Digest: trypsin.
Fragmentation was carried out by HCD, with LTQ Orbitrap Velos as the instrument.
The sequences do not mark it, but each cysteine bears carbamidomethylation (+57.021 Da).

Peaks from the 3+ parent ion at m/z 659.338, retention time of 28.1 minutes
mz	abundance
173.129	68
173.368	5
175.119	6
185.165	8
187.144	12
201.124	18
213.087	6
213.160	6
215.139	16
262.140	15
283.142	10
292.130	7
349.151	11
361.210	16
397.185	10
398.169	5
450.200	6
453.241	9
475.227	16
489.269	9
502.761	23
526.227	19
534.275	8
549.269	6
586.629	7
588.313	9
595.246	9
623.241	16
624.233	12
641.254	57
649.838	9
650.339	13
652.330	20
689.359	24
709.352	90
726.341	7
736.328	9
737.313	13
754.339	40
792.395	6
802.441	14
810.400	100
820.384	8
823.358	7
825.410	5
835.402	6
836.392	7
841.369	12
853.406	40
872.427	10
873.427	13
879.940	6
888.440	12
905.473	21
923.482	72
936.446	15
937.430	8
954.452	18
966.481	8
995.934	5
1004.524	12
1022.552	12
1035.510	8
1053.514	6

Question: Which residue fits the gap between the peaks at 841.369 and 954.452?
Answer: Observed difference: 113.083. Matching residue: leucine or isoleucine (L/I). Residue mass: 113.084.

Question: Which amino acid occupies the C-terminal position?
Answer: K = lysine.

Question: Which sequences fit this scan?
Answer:
- SLPGQNEDLVLTGYQVDK, probability 99%

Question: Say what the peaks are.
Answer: 262.140: y2; 361.210: y3; 489.269: y4; 652.330: y5; 709.352: y6; 810.400: y7; 923.482: y8; 1022.552: y9; 888.440: y16²⁺; 201.124: b2; 726.341: b7; 841.369: b8; 954.452: b9; 1053.514: b10; 792.395: y7-H2O; 905.473: y8-H2O; 453.241: y8-H2O²⁺; 823.358: b8-H2O; 936.446: b9-H2O; 937.430: b9-NH3; 1035.510: b10-H2O; 173.129: a2; 185.165: int(LV-CO); 187.144: int(LT-CO); 213.160: int(LV); 215.139: int(LT); 283.142: int(PGQ); 292.130: int(YQ); 349.151: int(GYQ); 397.185: int(PGQN); 450.200: int(TGYQ); 526.227: int(PGQNE); 641.254: int(PGQNED)

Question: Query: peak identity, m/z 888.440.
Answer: The peak at m/z 888.440 belongs to y16²⁺, i.e. the last 16 residues (PGQNEDLVLTGYQVDK), charge 2+.

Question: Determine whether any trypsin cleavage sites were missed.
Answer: No site was missed.

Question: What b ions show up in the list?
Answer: b2, b7, b8, b9 and b10.

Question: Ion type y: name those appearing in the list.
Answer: y2, y3, y4, y5, y6, y7, y8, y9 and y16.